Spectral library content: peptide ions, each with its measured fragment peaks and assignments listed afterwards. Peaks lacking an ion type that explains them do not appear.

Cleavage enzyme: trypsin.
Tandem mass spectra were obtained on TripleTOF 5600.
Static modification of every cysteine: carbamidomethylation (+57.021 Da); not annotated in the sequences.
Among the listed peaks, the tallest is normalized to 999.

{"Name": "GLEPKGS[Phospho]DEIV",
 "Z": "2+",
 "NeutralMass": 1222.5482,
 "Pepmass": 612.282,
 "peak_mz": [118.085, 143.117, 171.111, 226.155, 300.160, 448.206, 553.742, 694.242, 766.380, 864.353, 895.415, 924.420, 993.392, 1008.499, 1106.492],
 "intensity": [85, 264, 244, 133, 171, 82, 171, 377, 84, 108, 439, 208, 999, 160, 98],
 "ann": ["y1", "a2", "b2", "PK internal", "b3", "b9-H3PO4++", "b10++", "PKGS[Phospho]DE internal", "b8-H3PO4", "b8", "b9-H3PO4", "y8", "b9", "b10-H3PO4", "b10"]}
Estimated probability: 0.99